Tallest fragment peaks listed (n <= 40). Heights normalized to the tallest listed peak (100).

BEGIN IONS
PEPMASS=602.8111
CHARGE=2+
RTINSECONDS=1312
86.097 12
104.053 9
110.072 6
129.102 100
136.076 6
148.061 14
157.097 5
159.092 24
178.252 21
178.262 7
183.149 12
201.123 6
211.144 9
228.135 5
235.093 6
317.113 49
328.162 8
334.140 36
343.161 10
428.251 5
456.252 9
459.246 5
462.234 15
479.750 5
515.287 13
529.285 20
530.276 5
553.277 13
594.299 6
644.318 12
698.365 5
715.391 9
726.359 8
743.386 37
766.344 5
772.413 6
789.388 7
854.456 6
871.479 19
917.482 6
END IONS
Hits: {"VGMKNNVKWE": "99%"}
Elemental formula: C53H85N15O15S; Calculated monoisotopic mass: 1203.6070 Da; Backbone bonds with an ion: 9 of 9; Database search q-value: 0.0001; Protein: Large ribosomal subunit protein bL9m (MRPL9, Q9BYD2); Position in protein: 174-183; Species: Homo sapiens; Order not fixed by the main ion series: none
Interpreted peaks:
104.053  immonium M
129.102  a2
148.061  y1
157.097  b2
159.092  immonium W
328.162  internal NNV
334.140  y2
459.246  y7++
462.234  y3
529.285  b9++
530.276  b5
553.277  y9++
594.299  parent-NH3++
644.318  b6
715.391  a7
726.359  b7-NH3
743.386  b7
789.388  y6
854.456  b8-NH3
871.479  b8
917.482  y7

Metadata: Biological source: Homo sapiens. The study examines how ACAD10 and ACAD11 metabolize 4-hydroxy fatty acids and how ACAD10 is internally cleaved during maturation. This dataset contains proteomic analysis of HA-tagged ACAD10 pulled down from HepG2 cells, used to map the internal cleavage site of ACAD10 by searching with trypsin or GluC (semi-specific) digestion settings. Experimental condition: material: cell lysate affinity pull-down; extract: anti-HA pull-down. Digestion enzyme: Glu-C. Fragmentation by HCD; spectra measured on Orbitrap Fusion Lumos.